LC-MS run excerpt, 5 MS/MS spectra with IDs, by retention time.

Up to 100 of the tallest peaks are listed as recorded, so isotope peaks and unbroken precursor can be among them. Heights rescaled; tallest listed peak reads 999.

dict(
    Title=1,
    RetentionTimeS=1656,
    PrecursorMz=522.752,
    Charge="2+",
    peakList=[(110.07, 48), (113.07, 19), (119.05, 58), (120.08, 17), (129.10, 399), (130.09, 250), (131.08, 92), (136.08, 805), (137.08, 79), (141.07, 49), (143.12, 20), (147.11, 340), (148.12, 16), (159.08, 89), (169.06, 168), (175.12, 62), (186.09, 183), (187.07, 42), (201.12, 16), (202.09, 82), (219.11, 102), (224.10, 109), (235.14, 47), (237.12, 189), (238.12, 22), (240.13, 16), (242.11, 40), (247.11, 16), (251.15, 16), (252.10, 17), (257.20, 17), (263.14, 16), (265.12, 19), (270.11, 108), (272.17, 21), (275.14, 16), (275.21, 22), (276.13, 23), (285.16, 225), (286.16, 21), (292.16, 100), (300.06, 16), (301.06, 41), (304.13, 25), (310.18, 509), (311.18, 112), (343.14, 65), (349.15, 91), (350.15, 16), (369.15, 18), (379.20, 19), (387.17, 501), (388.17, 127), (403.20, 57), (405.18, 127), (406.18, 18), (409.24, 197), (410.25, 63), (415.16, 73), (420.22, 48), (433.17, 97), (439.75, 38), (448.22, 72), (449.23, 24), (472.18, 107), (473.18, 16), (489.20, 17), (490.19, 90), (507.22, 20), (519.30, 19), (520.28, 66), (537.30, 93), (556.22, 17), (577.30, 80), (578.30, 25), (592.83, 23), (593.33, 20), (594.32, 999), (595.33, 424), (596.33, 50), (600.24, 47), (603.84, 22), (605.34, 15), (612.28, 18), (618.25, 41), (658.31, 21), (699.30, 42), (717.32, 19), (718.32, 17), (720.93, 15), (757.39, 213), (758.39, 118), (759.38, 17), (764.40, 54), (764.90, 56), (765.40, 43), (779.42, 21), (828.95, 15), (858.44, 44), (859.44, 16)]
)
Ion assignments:
m/z 129.10: y1-H2O
m/z 130.09: y1-NH3
m/z 136.08: Y immonium
m/z 137.08: Y immonium M+1
m/z 147.11: y1
m/z 148.12: y1 M+1
m/z 159.08: a2
m/z 169.06: b2-H2O
m/z 186.09: internal-GQ
m/z 187.07: b2
m/z 235.14: internal-VY-CO
m/z 237.12: internal-TY-CO
m/z 247.11: internal-TY-H2O
m/z 263.14: internal-VY
m/z 265.12: internal-TY
m/z 270.11: b3-H2O
m/z 285.16: internal-GQV
m/z 286.16: internal-GQV M+1
m/z 292.16: y2-H2O
m/z 310.18: y2
m/z 311.18: y2 M+1
m/z 349.15: internal-YGQ
m/z 350.15: internal-YGQ M+1
m/z 379.20: y6++
m/z 409.24: y3
m/z 410.25: y3 M+1
m/z 433.17: b4-H2O
m/z 448.22: internal-YGQV
m/z 449.23: internal-YGQV M+1
m/z 490.19: b5-H2O
m/z 519.30: y4-H2O
m/z 520.28: y4-NH3
m/z 537.30: y4
m/z 594.32: y5
m/z 595.33: y5 M+1
m/z 596.33: y5 M+2
m/z 618.25: b6-H2O
m/z 717.32: b7-H2O
m/z 718.32: b7-H2O M+1
m/z 757.39: y6
m/z 758.39: y6 M+1
m/z 858.44: y7
m/z 859.44: y7 M+1
Candidate: EGTYGQVYK
Reliability: 99%
Other possibilities: none

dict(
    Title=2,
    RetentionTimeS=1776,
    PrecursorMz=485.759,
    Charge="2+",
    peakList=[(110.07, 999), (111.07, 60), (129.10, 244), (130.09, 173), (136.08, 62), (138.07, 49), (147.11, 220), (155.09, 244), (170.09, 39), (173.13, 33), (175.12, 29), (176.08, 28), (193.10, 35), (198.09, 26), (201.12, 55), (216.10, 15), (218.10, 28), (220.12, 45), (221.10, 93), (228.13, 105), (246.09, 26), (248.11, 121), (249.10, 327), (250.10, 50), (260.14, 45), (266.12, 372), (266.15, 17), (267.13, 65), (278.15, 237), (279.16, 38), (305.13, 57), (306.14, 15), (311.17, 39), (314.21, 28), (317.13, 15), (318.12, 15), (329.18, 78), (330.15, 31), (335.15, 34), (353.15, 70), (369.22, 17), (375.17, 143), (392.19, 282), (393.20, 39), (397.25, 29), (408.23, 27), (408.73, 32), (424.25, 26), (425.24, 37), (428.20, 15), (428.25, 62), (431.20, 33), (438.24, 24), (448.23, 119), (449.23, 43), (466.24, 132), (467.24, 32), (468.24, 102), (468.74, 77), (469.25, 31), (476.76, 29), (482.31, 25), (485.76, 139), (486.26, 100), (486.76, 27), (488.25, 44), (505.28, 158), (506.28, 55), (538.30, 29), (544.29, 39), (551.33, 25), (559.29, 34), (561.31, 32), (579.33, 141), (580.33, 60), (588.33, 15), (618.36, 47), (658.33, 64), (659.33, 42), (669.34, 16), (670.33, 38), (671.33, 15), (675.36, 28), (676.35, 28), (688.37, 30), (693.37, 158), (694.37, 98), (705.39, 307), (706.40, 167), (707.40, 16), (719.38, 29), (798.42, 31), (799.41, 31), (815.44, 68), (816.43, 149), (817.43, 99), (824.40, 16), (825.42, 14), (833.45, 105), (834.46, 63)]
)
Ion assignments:
m/z 110.07: H immonium
m/z 111.07: H immonium M+1
m/z 129.10: y1-H2O
m/z 130.09: y1-NH3
m/z 147.11: y1
m/z 173.13: internal-SI-CO
m/z 198.09: internal-QS-H2O
m/z 201.12: internal-SI
m/z 216.10: internal-QS
m/z 218.10: internal-NM-CO
m/z 228.13: internal-IN
m/z 246.09: internal-NM
m/z 248.11: b2-H2O
m/z 249.10: b2-NH3
m/z 250.10: b2-NH3 M+1
m/z 260.14: y2-H2O
m/z 266.12: b2
m/z 267.13: b2 M+1
m/z 278.15: y2
m/z 279.16: y2 M+1
m/z 311.17: internal-QSI-H2O
m/z 314.21: internal-SII
m/z 329.18: internal-QSI
m/z 335.15: b3-H2O
m/z 353.15: b3
m/z 375.17: y3-NH3
m/z 392.19: y3
m/z 393.20: y3 M+1
m/z 408.23: y7-H2O++
m/z 428.25: internal-SIIN
m/z 438.24: a4
m/z 448.23: b4-H2O
m/z 449.23: b4-H2O M+1
m/z 466.24: b4
m/z 467.24: b4 M+1
m/z 476.76: prec-H2O++
m/z 485.76: prec++
m/z 486.26: prec++ M+1
m/z 486.76: prec++ M+2
m/z 488.25: y4-NH3
m/z 505.28: y4
m/z 506.28: y4 M+1
m/z 551.33: a5
m/z 561.31: b5-H2O
m/z 579.33: b5
m/z 580.33: b5 M+1
m/z 618.36: y5
m/z 675.36: b6-H2O
m/z 688.37: y6-NH3
m/z 693.37: b6
m/z 694.37: b6 M+1
m/z 705.39: y6
m/z 706.40: y6 M+1
m/z 707.40: y6 M+2
m/z 815.44: y7-H2O
m/z 816.43: y7-NH3
m/z 817.43: y7-NH3 M+1
m/z 833.45: y7
m/z 834.46: y7 M+1
Candidate: HQSIINMK
Reliability: 99%
Other possibilities: none

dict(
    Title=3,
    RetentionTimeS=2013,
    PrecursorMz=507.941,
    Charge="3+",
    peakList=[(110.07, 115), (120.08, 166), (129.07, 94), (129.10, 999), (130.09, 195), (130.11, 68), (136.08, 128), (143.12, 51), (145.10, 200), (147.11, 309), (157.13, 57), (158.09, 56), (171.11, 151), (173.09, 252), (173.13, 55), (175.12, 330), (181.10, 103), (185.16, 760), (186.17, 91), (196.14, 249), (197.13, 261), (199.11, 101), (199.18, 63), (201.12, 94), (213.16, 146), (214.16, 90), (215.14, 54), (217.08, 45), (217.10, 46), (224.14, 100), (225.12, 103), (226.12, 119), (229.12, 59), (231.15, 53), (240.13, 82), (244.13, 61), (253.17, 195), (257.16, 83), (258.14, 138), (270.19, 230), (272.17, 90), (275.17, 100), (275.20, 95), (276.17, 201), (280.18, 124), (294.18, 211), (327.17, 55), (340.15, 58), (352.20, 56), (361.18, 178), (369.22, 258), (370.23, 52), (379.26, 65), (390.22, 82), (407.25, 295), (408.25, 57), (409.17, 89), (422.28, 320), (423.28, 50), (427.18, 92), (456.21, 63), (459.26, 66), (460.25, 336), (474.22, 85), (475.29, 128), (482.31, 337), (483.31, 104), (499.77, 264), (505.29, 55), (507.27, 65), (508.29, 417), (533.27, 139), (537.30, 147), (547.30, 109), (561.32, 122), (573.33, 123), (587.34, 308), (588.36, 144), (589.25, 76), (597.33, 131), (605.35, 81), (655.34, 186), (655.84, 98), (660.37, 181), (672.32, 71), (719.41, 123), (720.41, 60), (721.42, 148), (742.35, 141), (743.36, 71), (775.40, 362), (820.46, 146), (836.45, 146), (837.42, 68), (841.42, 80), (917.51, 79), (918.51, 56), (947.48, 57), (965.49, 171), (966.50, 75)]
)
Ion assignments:
m/z 120.08: F immonium
m/z 129.10: y1-H2O
m/z 130.09: y1-NH3
m/z 130.11: y1-H2O M+1
m/z 147.11: y1
m/z 185.16: a2
m/z 186.17: a2 M+1
m/z 213.16: b2
m/z 275.20: y2
m/z 422.28: y3
m/z 423.28: y3 M+1
m/z 474.22: internal-TDKE
m/z 537.30: y4
m/z 547.30: y9++
m/z 655.34: y11++
m/z 655.84: y11++ M+1
m/z 721.42: y6
m/z 836.45: y7
m/z 947.48: y8-H2O
m/z 965.49: y8
m/z 966.50: y8 M+1
Candidate: IVTDKEDALDFKK
Reliability: 99%
Other possibilities: none

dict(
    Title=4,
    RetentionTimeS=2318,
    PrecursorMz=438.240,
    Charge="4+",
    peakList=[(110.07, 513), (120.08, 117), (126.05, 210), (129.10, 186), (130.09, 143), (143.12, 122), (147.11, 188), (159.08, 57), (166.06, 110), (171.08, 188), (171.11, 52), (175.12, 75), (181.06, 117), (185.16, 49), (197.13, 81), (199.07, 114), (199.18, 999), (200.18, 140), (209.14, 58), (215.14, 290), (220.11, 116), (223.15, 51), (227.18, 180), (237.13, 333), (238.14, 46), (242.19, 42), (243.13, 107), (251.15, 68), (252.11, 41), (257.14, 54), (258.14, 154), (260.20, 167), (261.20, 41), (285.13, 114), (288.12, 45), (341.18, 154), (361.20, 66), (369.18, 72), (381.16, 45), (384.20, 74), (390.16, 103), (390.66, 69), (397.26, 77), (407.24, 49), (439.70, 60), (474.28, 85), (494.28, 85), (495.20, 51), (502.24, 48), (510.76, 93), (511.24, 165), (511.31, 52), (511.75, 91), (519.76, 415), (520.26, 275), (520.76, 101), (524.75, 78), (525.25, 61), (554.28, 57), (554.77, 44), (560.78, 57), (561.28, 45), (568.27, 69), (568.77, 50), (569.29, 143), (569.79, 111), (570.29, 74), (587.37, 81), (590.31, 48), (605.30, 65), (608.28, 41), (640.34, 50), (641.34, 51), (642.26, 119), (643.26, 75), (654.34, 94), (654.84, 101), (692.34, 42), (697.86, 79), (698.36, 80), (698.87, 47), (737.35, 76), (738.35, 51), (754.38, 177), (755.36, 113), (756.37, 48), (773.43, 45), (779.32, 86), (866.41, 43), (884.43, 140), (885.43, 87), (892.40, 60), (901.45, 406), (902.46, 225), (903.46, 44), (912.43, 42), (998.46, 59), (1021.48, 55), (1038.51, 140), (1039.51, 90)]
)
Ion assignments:
m/z 110.07: H immonium
m/z 120.08: F immonium
m/z 129.10: y1-H2O
m/z 130.09: y1-NH3
m/z 143.12: internal-GL-CO
m/z 147.11: y1
m/z 171.11: internal-GL
m/z 199.18: a2
m/z 200.18: a2 M+1
m/z 209.14: internal-VH-CO
m/z 215.14: internal-LE-CO
m/z 223.15: internal-HI-CO
m/z 227.18: b2
m/z 237.13: internal-VH
m/z 238.14: internal-VH M+1
m/z 242.19: y2-H2O
m/z 243.13: internal-LE
m/z 251.15: internal-HI
m/z 252.11: internal-NH
m/z 257.14: internal-HF-CO
m/z 258.14: internal-SGL
m/z 260.20: y2
m/z 261.20: y2 M+1
m/z 285.13: internal-HF
m/z 384.20: internal-VHF
m/z 397.26: y3
m/z 407.24: internal-GLVH
m/z 495.20: internal-NENH
m/z 510.76: y8-H2O++
m/z 519.76: y8++
m/z 520.26: y8++ M+1
m/z 520.76: y8++ M+2
m/z 560.78: y9-NH3++
m/z 561.28: y9-NH3++ M+1
m/z 569.29: y9++
m/z 569.79: y9++ M+1
m/z 570.29: y9++ M+2
m/z 640.34: y5
m/z 654.34: y11++
m/z 654.84: y11++ M+1
m/z 697.86: y12++
m/z 698.36: y12++ M+1
m/z 698.87: y12++ M+2
m/z 737.35: y6-NH3
m/z 754.38: y6
m/z 884.43: y7-NH3
m/z 885.43: y7-NH3 M+1
m/z 901.45: y7
m/z 902.46: y7 M+1
m/z 903.46: y7 M+2
m/z 1021.48: y8-NH3
m/z 1038.51: y8
m/z 1039.51: y8 M+1
Candidate: LLESGLVHFNENHIK
Reliability: 90%
Other possibilities: none

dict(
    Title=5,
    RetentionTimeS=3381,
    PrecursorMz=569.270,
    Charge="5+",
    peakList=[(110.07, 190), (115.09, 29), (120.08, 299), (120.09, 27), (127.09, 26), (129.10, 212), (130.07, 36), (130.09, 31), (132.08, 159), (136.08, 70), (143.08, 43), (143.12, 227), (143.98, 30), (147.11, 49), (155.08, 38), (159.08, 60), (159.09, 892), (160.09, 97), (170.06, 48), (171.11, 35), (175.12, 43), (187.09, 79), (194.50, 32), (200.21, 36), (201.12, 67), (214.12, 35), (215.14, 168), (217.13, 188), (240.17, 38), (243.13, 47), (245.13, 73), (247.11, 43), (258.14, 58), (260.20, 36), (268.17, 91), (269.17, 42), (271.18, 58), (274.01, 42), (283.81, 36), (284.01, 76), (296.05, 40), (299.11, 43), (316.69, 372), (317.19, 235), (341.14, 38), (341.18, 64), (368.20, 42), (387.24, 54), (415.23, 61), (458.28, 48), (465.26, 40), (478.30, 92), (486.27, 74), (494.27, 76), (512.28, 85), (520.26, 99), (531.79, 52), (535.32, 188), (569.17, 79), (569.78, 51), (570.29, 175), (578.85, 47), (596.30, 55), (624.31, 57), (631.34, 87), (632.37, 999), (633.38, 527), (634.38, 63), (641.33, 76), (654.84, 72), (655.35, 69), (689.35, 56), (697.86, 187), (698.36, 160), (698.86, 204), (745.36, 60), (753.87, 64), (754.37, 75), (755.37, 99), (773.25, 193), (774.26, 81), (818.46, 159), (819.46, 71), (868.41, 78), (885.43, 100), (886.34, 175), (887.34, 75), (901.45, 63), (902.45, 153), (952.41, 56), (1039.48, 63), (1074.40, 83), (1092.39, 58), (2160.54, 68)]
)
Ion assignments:
m/z 110.07: H immonium
m/z 120.08: F immonium
m/z 129.10: y1-H2O
m/z 130.09: y1-NH3
m/z 136.08: Y immonium
m/z 147.11: y1
m/z 258.14: internal-SGL
m/z 260.20: y2
m/z 494.27: y4-H2O
m/z 512.28: y4
m/z 520.26: y8++
m/z 624.31: y5-NH3
m/z 641.33: y5
m/z 654.84: y11++
m/z 689.35: y12-H2O++
m/z 753.87: y13-H2O++
m/z 754.37: y13-NH3++
m/z 755.37: y6
m/z 773.25: b6-H2O
m/z 774.26: b6-H2O M+1
m/z 886.34: b7-H2O
m/z 887.34: b7-H2O M+1
m/z 902.45: y7
m/z 1039.48: y8
m/z 1074.40: b9-H2O
Candidate: EYMDHDLMGLLESGLVHFNEN[Deamidated]HIK
Reliability: 90%
Other possibilities: none

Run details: Taxon: Homo sapiens. Acquired with HCD fragmentation.